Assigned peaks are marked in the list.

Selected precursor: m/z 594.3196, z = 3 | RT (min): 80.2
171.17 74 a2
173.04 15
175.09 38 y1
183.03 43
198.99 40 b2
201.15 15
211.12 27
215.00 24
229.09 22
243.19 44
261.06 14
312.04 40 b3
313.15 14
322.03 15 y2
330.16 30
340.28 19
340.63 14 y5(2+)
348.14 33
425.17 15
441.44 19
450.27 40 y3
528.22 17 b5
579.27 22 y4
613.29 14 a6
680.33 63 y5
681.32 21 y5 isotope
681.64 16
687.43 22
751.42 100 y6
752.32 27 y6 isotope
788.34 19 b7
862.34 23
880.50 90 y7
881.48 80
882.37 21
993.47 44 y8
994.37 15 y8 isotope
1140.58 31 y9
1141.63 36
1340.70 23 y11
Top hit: TPIESLFIEATEKFR [confident]
Modified residues: none | Calculated mass: 1779.9407 Da | Backbone bonds with an ion: 13 of 14 | Source protein: Unconventional myosin-IXb (MYO9B, Q13459) | Position in protein: 1530-1544 | Organism: Homo sapiens

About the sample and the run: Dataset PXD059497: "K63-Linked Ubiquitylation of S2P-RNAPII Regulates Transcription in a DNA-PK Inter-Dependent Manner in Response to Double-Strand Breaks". The sample was obtained from Homo sapiens. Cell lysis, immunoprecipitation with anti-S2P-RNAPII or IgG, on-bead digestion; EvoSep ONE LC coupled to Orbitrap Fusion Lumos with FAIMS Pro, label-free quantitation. The sample: strain: U2OS; material: cell lysate immunoprecipitate; treatment: neocarzinostatin; time: 2 h; antibody: S2P-RNAPII; extract: immunoprecipitation, on-bead digestion. Proteolysis was carried out with trypsin. Acquired on Orbitrap Fusion Lumos with HCD. The fragment scans are low resolution (about ±0.5 m/z).